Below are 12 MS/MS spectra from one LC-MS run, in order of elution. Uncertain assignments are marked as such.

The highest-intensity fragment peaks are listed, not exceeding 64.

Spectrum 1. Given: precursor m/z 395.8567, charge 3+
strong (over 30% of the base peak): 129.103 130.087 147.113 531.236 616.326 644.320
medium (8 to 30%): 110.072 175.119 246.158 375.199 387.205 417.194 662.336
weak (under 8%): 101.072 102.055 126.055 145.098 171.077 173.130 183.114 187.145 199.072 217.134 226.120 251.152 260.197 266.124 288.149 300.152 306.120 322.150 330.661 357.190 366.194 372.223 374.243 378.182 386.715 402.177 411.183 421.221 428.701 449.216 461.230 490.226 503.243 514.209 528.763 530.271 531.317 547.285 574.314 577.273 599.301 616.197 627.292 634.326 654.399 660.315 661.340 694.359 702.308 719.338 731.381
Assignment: ESLHQTDEAR (0.90)
Formula: C47H76N16O20; Monoisotopic mass: 1184.5422 Da; Protein: Metallo-beta-lactamase family protein (DVU_1530, Q72BV4); Protein positions: 470-479
Marked peaks:
101.072  immonium Q
102.055  a1
110.072  immonium H
175.119  y1
199.072  b2-H2O
246.158  y2
357.190  y3-H2O
375.199  y3
428.701  y7^2
449.216  b4-H2O
490.226  y4
528.763  y9^2
577.273  b5-H2O
702.308  y6-NH3
719.338  y6

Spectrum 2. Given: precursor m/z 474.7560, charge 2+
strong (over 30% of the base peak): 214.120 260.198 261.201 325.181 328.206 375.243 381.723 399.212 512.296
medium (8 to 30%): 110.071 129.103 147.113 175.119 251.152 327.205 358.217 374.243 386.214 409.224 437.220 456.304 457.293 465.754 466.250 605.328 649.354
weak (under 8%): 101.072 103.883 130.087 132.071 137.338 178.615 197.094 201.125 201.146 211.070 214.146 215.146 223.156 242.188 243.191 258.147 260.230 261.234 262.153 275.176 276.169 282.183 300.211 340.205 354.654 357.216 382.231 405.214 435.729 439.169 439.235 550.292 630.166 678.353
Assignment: ADLHIHSR (0.99)
Formula: C40H65N15O12; Monoisotopic mass: 947.4937 Da; Protein: UvrD/REP helicase (Dvul_2483, A0A0H3ACI7); Protein positions: 6-13
Marked peaks:
110.071  immonium H
175.119  y1
262.153  y2
325.181  y5^2
381.723  y6^2
399.212  y3
437.220  b4
439.235  y7^2
465.754  precursor-H2O^2
512.296  y4
649.354  y5

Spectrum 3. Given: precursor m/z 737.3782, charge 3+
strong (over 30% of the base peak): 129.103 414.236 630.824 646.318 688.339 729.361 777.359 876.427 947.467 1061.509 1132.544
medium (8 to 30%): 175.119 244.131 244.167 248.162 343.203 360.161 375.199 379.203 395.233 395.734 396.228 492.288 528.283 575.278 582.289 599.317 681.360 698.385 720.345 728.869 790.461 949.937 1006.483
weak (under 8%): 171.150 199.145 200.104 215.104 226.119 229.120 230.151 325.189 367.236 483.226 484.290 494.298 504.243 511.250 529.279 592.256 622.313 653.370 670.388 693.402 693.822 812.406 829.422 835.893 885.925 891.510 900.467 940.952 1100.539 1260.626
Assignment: VVTKSESAQEEMTPPLAHAGK (0.60) / something else (0.40)
Marked peaks:
129.103  y1-H2O
171.150  a2
199.145  b2
395.734  y8^2
693.402  y7
790.461  y8
891.510  y9
Another precursor seems to contribute: VDKANAVMAAEAER/2 at m/z 737.88, with y1 175.119, b2 215.104, y3 375.199, b4 414.236, y4 504.243, b5 528.283, y5 575.278, b6 599.317, y6 646.318, b7 698.385, y7 777.359, b8 829.422, y8 876.427, b9 900.467, y9 947.467, y10 1061.509, b11 1100.539, y11 1132.544

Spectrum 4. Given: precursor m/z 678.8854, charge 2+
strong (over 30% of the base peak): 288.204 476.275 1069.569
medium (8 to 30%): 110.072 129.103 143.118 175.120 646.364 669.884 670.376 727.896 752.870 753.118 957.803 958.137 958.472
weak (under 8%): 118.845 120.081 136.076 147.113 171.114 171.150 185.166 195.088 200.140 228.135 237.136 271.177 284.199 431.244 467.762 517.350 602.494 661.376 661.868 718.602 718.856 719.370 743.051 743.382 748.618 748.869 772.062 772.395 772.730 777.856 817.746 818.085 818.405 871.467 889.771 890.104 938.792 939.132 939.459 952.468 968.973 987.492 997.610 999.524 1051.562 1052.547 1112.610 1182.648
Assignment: QVIQSLREDIR (0.90)
Formula: C57H101N19O19; Monoisotopic mass: 1355.7521 Da; Protein: Uncharacterized protein (DVU_0410, Q72F08); Protein positions: 186-196
Marked peaks:
175.120  y1
200.140  a2
228.135  b2
271.177  y2-NH3
288.204  y2
669.884  precursor-H2O^2
670.376  precursor-NH3^2
871.467  y7-NH3
999.524  y8-NH3
1051.562  b9-H2O
1052.547  b9-NH3
1069.569  b9
1112.610  y9-NH3
1182.648  b10

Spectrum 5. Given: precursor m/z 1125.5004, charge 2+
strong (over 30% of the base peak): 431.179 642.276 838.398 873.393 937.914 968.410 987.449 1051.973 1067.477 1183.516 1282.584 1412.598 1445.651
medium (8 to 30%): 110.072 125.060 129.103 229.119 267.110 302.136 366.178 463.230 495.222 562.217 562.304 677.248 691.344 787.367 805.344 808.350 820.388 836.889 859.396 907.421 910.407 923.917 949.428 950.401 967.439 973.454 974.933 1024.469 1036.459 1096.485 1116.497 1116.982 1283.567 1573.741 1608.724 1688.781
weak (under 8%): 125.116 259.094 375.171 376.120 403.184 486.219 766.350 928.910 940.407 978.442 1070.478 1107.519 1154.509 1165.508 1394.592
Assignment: SDVEMDKYVSEEPVHEVEE (0.99)
Formula: C95H144N22O39S; Monoisotopic mass: 2248.9682 Da; Protein: Conserved hypothetical Archael protein (MMP1533, Q6LX20); Protein positions: 132-150
Marked peaks:
110.072  immonium H
229.119  VE internal
259.094  y2-H2O
267.110  HE internal
302.136  b3
366.178  VHE internal
375.171  MDK internal
376.120  EMD internal
403.184  a4
431.179  b4
463.230  EPVH internal
495.222  HEVE internal
562.217  b5
562.304  PVHEV internal
642.276  y5
677.248  b6
691.344  PVHEVE internal
805.344  b7
820.388  y7-H2O
838.398  y7
873.393  b15^2
910.407  y15^2
928.910  b16-H2O^2
937.914  b16^2
940.407  a8
949.428  y8-H2O
950.401  b8-H2O
967.439  y8
968.410  b8
974.933  y16^2
978.442  b17-H2O^2
987.449  b17^2
1024.469  y17^2
1051.973  b18^2
1067.477  b9
1096.485  y9
1116.497  precursor-H2O^2
1116.982  precursor-NH3^2
1154.509  b10
1165.508  y10-H2O
1183.516  y10
1282.584  y11
1394.592  b12-H2O
1412.598  b12
1445.651  y12
1573.741  y13
1608.724  b14
1688.781  y14

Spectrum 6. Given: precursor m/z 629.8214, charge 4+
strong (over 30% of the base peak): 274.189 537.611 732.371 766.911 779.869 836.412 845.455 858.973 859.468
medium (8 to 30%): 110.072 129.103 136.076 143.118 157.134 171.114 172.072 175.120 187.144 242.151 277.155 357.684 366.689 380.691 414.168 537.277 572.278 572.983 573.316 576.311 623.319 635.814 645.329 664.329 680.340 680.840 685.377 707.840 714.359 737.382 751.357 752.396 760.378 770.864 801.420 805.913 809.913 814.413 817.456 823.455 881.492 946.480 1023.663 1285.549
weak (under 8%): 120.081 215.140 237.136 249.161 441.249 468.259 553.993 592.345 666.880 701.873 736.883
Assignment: DRPVYTLLGSSGPEHDKQFDVR (0.99)
Formula: C110H170N32O36; Monoisotopic mass: 2515.2455 Da; Protein: Ribonuclease 3 (rnc, Q72C44); Protein positions: 199-220
Marked peaks:
110.072  immonium H
120.081  immonium F
136.076  immonium Y
143.118  LG-CO internal
171.114  LG internal
175.120  y1
187.144  TL-CO internal
215.140  TL internal
274.189  y2
357.684  b6-H2O^2
366.689  b6^2
468.259  b4
537.277  b15^3
635.814  y10^2
707.840  y12^2
714.359  b6-H2O
732.371  b6
736.883  b14^2
751.357  y13^2
770.864  y14-H2O^2
779.869  y14^2
817.456  a7
836.412  y15^2
845.455  b7

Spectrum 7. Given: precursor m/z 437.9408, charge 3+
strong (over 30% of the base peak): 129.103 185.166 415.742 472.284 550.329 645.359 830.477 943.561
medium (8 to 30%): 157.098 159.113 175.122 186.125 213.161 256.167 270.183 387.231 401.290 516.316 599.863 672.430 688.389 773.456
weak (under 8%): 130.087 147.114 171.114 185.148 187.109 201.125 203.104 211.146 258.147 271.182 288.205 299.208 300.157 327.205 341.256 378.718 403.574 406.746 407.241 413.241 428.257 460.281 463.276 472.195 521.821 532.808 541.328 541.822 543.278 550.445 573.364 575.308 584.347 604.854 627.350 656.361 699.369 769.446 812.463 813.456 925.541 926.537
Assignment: LVGVIGKEDLLR (0.99)
Formula: C59H106N16O17; Monoisotopic mass: 1310.7922 Da; Protein: CBS domain protein (DVU_1911, Q72AT0); Protein positions: 134-145
Marked peaks:
129.103  VG-CO internal
157.098  VG internal
171.114  IG internal
175.122  y1
185.166  a2
186.125  GK internal
213.161  b2
256.167  VGV internal
258.147  KE internal
270.183  b3
288.205  y2
299.208  IGK internal
327.205  GVIG internal
378.718  y6-NH3^2
387.231  y6^2
401.290  y3
415.742  y7^2
463.276  y8-H2O^2
472.284  y8^2
516.316  y4
521.821  y9^2
541.328  y10-H2O^2
550.329  y10^2
599.863  y11^2
627.350  y5-H2O
645.359  y5
773.456  y6
812.463  y7-H2O
813.456  y7-NH3
830.477  y7
926.537  y8-NH3
943.561  y8

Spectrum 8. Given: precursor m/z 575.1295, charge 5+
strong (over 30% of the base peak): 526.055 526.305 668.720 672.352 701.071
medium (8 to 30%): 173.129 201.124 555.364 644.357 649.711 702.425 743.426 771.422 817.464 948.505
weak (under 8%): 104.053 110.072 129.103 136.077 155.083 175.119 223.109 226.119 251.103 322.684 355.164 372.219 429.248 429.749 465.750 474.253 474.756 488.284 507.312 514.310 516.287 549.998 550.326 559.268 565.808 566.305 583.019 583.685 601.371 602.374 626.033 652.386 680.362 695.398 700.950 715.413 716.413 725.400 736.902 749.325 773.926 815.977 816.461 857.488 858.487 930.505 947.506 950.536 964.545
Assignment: VRDMGLVPGAEVEVVGRAPLRDPVALR (0.90)
Formula: C125H215N39O36S; Monoisotopic mass: 2870.5913 Da; Protein: Ferrous iron transport protein A, putative (DVU_2572, Q728N1); Protein positions: 31-57
Marked peaks:
104.053  immonium M
155.083  PG internal
175.119  y1
226.119  PGA internal
355.164  PGAE internal
549.998  y15^3
555.364  y5
559.268  b5
583.019  y16^3
626.033  y17^3
644.357  a6
649.711  y18^3
652.386  y6-H2O
668.720  y19^3
672.352  b6
701.071  y20^3
743.426  a7
771.422  b7
815.977  y15-NH3^2
Another precursor seems to contribute: SLMTNIELAR/2 at m/z 574.31, with b2 201.124, y4 488.284, y5 601.371, y6 715.413, y7 816.461, y8 947.506

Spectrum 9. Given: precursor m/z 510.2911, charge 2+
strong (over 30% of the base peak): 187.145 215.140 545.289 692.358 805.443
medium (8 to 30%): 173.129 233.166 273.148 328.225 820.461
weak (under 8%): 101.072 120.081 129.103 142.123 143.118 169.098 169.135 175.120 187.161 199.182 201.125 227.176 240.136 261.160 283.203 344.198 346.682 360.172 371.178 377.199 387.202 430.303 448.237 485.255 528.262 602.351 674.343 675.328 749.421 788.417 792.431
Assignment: TIIFPAAMR (0.99)
Formula: C47H78N12O11S; Monoisotopic mass: 1018.5634 Da; Protein: Glutamine synthetase, type III (glnN, Q72CM5); Protein positions: 620-628
Marked peaks:
120.081  immonium F
169.098  PA internal
175.120  y1
187.145  a2
199.182  II-CO internal
215.140  b2
227.176  II internal
233.166  IF-CO internal
240.136  PAA internal
261.160  IF internal
273.148  y5^2
328.225  b3
346.682  y6^2
360.172  y3-NH3
371.178  PAAM internal
377.199  y3
387.202  FPAA internal
448.237  y4
528.262  y5-NH3
545.289  y5
675.328  y6-NH3
692.358  y6
788.417  y7-NH3
805.443  y7

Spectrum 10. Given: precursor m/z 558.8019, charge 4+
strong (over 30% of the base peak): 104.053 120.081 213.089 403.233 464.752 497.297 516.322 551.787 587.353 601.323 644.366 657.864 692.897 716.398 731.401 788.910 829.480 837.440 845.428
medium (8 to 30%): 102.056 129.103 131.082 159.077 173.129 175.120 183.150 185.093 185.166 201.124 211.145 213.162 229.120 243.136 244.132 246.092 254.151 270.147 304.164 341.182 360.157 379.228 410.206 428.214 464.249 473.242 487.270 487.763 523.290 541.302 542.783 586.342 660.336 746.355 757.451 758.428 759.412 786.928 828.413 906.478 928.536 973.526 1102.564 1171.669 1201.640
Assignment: ASLSSLPDFLVESELFGHRK (0.99)
Formula: C101H158N26O31; Monoisotopic mass: 2231.1586 Da; Protein: Sigma-54 dependent transcriptional regulator (DVU_2960, Q726Z6); Protein positions: 209-228
Marked peaks:
102.056  immonium E
120.081  immonium F
129.103  y1-H2O
131.082  a2
159.077  b2
173.129  SL-CO internal
183.150  LP-CO internal
185.093  PD-CO internal
185.166  LV-CO internal
201.124  SL internal
211.145  LP internal
213.089  PD internal
213.162  LV internal
229.120  VE internal
243.136  EL internal
254.151  b3-H2O
341.182  b4-H2O
360.157  PDF internal
379.228  y6^2
428.214  b5-H2O
473.242  LPDF internal
487.270  y8^2
497.297  y4
541.302  b6-H2O
542.783  y9-H2O^2
551.787  y9^2
601.323  y10^2
644.366  y5
657.864  y11^2
731.401  y12^2
757.451  y6
788.910  y13^2
837.440  y14^2
973.526  y8
1102.564  y9
1201.640  y10

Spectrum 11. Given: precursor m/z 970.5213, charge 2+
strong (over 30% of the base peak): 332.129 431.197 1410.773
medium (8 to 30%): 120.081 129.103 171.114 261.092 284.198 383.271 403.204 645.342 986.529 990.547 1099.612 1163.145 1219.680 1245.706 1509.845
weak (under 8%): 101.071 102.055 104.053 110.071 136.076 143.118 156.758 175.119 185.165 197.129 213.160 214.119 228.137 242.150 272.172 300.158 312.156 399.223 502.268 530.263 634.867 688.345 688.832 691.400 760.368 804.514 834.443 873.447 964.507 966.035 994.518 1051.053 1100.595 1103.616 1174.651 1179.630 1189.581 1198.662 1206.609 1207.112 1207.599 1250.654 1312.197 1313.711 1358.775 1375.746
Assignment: MEAVVPDVILLDIEMPR (0.99)
Formula: C86H146N20O26S2; Monoisotopic mass: 1939.0159 Da; Protein: Protein-glutamate methylesterase/protein-glutamine glutaminase 1 (cheB1, P62636); Protein positions: 46-62
Marked peaks:
102.055  immonium E
104.053  immonium M
143.118  AV-CO internal
171.114  AV internal
175.119  y1
185.165  VI-CO internal
197.129  VP internal
213.160  VI internal
261.092  b2
272.172  y2
300.158  EAV internal
312.156  VPD internal
332.129  b3
399.223  EAVV internal
403.204  a4
431.197  b4
502.268  a5
530.263  b5
645.342  y5
760.368  y6
873.447  y7
986.529  y8
1099.612  y9
1313.711  y11
1410.773  y12
1509.845  y13

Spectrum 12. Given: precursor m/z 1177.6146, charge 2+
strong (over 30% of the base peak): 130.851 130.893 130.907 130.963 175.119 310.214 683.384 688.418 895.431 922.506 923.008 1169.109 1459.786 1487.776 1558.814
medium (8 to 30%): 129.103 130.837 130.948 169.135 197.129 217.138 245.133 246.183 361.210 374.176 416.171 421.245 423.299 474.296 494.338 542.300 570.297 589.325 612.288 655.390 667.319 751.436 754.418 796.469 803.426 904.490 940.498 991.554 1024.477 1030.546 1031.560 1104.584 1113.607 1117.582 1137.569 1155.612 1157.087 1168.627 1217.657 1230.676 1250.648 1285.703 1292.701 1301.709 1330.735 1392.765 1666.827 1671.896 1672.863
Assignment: (pyro)-QNAVDRLDEILAETDIVMVAR (0.90)
Formula: C100H168N28O35S; Monoisotopic mass: 2353.1948 Da; Protein: Pyruvate kinase (pyk, Q728T8); Protein positions: 222-242
Marked peaks:
175.119  y1
667.319  b6
688.418  y6
895.431  b8
904.490  y8
922.506  y16^2
923.008  y16^2 M+1
1024.477  b9
1104.584  y10
1137.569  b10
1168.627  precursor-H2O^2
1169.109  precursor-NH3^2
1217.657  y11
1250.648  b11
1330.735  y12
1459.786  y13
1666.827  b15

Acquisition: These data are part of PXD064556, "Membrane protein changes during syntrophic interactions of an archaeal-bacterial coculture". Species in the dataset: Nitratidesulfovibrio vulgaris str. Hildenborough and Methanococcus maripaludis S2. Recorded for this sample: material: whole cells; medium: CCMA medium, anaerobic, 37 °C; time: stationary phase. The proteins underwent trypsin digestion. Fragmentation: HCD; instrument: Orbitrap Exploris 480.